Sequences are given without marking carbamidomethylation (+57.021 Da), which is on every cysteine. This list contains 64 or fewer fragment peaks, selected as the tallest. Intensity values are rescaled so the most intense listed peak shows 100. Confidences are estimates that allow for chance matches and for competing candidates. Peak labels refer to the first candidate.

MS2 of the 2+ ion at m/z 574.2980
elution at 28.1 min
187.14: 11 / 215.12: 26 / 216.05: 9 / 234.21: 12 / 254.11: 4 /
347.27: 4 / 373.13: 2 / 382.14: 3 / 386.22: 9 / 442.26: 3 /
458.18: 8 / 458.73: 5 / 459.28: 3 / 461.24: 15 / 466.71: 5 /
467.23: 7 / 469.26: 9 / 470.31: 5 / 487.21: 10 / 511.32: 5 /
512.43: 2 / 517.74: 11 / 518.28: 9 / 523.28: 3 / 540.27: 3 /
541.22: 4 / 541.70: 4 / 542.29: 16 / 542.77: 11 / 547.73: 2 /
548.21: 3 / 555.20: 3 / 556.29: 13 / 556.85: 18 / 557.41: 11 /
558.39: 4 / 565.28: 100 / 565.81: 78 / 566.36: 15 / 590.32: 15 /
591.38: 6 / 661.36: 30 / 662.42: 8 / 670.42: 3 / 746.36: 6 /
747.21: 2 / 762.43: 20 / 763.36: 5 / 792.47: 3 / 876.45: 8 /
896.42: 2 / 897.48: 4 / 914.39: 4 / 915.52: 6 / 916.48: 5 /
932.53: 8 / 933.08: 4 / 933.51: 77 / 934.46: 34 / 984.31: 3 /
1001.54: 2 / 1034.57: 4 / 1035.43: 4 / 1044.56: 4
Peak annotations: 565.28 is prec-18^2+, 933.51 is y9, 934.46 is y9 isotope, 661.36 is y6, 215.12 is b2, 762.43 is y7, 461.24 is y4, 590.32 is y5, 234.21 is y2, 187.14 is a2, 517.74 is y10^2+, 487.21 is b5, 386.22 is b4, 469.26 is b5-18, 662.42 is y6 isotope, 876.45 is y8, 467.23 is y9^2+, 591.38 is y5 isotope, 915.52 is y9-18, 763.36 is y7 isotope, 347.27 is y3, 1034.57 is y10, 541.22 is b6-17, 914.39 is b9, 897.48 is b9-17, 254.11 is b3-18, 540.27 is b6-18, 1001.54 is b10, 896.42 is b9-18
Top candidate: LTGNTAENLSK
Estimated confidence: 99%
Alternative assignments: none close
Monoisotopic mass: 1146.5881 Da | Precursor mass error: -5.8 ppm | Backbone bonds with an ion: 10 of 10 | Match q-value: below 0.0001 | Source protein: Anoctamin transmembrane domain-containing protein (AB1Y20_013285, A0AB34INU6) | Order taken from the database: none

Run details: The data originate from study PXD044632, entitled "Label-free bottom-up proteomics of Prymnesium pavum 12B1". Sampled organism(s): Prymnesium parvum. Recorded for this sample: strain: 12B1; material: lyophilized cell pellet; extract: tryptic peptides (urea/SDS lysate). The peptides come from proteins digested with trypsin. MS/MS on Orbitrap Fusion, fragmentation by CID. Low-resolution MS/MS; allow 0.5 m/z on fragment masses.